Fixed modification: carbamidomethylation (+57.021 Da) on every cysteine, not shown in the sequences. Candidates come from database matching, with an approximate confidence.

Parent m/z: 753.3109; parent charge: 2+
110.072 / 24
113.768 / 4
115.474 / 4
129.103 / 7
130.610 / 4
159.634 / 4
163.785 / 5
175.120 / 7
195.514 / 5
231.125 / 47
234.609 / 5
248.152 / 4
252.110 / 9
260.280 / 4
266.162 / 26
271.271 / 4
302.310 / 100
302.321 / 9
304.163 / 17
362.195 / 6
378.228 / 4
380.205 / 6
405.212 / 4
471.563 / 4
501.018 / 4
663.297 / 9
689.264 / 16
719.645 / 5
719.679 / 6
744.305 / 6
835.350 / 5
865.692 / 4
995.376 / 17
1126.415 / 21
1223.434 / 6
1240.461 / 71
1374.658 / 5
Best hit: KHNMCGDTEEER
Confidence: 99%
PTMs: only the fixed ones; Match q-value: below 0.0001; Protein match: Glutathione S-transferase (GSTM3, Q2KIV8); Residues: 87-98; Neutral mass: 1504.607 Da
Labelled peaks: 110.07 -> imm. H, 175.12 -> y1, 248.15 -> b2-18, 252.11 -> int(HN), 266.16 -> b2, 304.16 -> y2, 362.20 -> b3-18, 380.21 -> b3, 663.30 -> y5, 689.26 -> y11^2+, 744.31 -> precursor-18^2+, 835.35 -> y7, 995.38 -> y8, 1126.42 -> y9, 1223.43 -> y10-17, 1240.46 -> y10

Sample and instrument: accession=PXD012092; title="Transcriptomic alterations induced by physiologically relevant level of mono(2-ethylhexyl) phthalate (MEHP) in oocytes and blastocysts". Species sampled: Bos taurus. Sample conditions: material: in vitro matured oocytes (pool of 200). Digested with trypsin. Acquisition was done on Q Exactive.